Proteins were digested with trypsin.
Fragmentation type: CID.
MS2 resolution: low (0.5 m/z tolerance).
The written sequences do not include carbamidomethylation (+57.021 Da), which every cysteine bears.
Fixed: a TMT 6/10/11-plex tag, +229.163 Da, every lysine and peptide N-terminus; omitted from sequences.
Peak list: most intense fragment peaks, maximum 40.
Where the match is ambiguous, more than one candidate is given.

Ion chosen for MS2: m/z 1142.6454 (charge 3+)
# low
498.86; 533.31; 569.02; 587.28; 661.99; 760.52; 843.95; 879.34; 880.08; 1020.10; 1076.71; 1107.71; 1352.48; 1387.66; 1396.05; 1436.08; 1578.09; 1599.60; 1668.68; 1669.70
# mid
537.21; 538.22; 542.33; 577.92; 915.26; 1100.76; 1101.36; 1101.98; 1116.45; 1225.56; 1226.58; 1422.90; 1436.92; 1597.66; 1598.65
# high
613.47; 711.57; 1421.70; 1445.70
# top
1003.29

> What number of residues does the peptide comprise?
It has 31 residues.

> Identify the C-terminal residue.
Arginine (R).

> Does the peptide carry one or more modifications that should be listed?
No reportable modification.

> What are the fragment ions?
498.86	b6++
537.21	y5
538.22	y5 M+1
542.33	b7++
577.92	b8++
587.28	b1
613.47	b9++
661.99	b10++
711.57	b11++
843.95	b14++
879.34	b15++
915.26	b16++
1003.29	y20++
1076.71	b19++
1101.36	y22++
1225.56	b9
1226.58	b9 M+1
1352.48	b24++
1387.66	y13
1421.70	b11
1422.90	b11 M+1
1436.08	b26-H2O++
1445.70	b26++
1578.09	b29++
1597.66	y15
1668.68	y16

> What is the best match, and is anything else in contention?
1) KPAAGLSAAPVPPAAAPLLDFSSDSVPPAPR	99%

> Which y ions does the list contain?
y5, y13, y15, y16, y20 and y22.

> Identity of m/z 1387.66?
m/z 1387.66 is y13: the last 13 residues (LDFSSDSVPPAPR), charge 1+.

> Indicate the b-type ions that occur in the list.
b1, b6, b7, b8, b9, b10, b11, b14, b15, b16, b19, b24, b26 and b29.